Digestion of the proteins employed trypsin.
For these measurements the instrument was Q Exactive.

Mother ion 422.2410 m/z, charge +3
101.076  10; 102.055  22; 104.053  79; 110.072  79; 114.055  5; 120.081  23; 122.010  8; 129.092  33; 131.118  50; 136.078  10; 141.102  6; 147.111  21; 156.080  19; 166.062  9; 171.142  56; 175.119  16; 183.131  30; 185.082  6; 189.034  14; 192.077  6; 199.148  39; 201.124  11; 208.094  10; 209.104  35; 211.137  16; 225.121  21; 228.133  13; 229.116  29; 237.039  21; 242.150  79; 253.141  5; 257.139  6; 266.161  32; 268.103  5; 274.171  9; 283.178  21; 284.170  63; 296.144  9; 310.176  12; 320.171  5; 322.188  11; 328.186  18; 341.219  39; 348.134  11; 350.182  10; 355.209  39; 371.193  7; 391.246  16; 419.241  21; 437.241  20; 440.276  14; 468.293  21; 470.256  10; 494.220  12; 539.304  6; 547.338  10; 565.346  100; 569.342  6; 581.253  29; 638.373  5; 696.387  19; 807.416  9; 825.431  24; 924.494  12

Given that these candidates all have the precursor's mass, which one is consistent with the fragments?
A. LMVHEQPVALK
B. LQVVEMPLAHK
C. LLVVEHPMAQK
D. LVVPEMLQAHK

Best fit: B
Matched ions (b and y): 1 for A, 11 for B, 1 for C and 3 for D.

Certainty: confident
Annotation: y5 = 565.346, imm. M = 104.053, b2 = 242.150, imm. H = 110.072, y2 = 284.170, y3 = 355.209, b3 = 341.219, internal AH = 209.104, y2-H2O = 266.161, internal VE = 229.116, y7 = 825.431, imm. E = 102.055, y5^2 = 283.178, internal PLAH = 419.241, y4 = 468.293, b2-NH3 = 225.121, y1 = 147.111, y6 = 696.387, internal VVE = 328.186, internal QV = 228.133, y8 = 924.494, internal VVE-H2O = 310.176, internal VE-CO = 201.124, internal LAH = 322.188, y7-H2O = 807.416